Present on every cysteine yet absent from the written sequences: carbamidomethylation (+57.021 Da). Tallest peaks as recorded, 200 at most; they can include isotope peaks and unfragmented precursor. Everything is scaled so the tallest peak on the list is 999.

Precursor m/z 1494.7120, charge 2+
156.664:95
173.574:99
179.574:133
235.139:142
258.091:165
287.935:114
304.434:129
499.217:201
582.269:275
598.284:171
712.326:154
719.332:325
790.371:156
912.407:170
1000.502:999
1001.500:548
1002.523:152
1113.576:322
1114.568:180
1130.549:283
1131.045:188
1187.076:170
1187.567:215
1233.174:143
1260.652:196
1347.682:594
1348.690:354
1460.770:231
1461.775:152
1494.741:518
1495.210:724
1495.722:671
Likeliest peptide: ATENTVNPCPDDTLISFLPLAHMFER
Confidence: good
Modifications: only the fixed ones | Error: -2.1 ppm | Cleavages seen: 9 of 25 | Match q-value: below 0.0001 | Source protein: Long-chain-fatty-acid--CoA ligase 1 (ACSL1, P33121) | Position in protein: 303-328 | Protein's organism: Homo sapiens | Measured neutral mass: 2987.409 Da | Stretches of unproven order: A1-V6, N7-L14, P19-L20, M23-R26
Matched peaks: 582.269 y4; 719.332 y5; 790.371 y6; 1000.502 y8; 1113.576 y9; 1260.652 y10; 1347.682 y11; 1460.770 y12; 1187.076 y20 2+; 499.217 b5-H2O; 598.284 b6-H2O; 712.326 b7-H2O; 258.091 int(PC); 1001.500 y8 M+1; 1348.690 y11 M+1; 1461.775 y12 M+1

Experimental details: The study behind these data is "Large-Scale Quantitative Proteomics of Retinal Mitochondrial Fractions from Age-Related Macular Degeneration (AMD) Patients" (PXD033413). Sample origin: Homo sapiens. RPE pellets freeze/thawed, differential centrifugation to organelle-enriched fraction; surfactant cocktail extraction, precipitation, on-pellet tryptic digestion; nano-LC (65 cm C18, 180 min) Orbitrap Fusion Lumos DDA, HCD, 240k MS1 (IonStar label-free). Experimental condition: material: retinal pigment epithelium, organelle-enriched fraction; clinical group: early AMD (Minnesota Grading System stage 2). The enzyme used for digestion was trypsin. Source instrument: Orbitrap Fusion Lumos.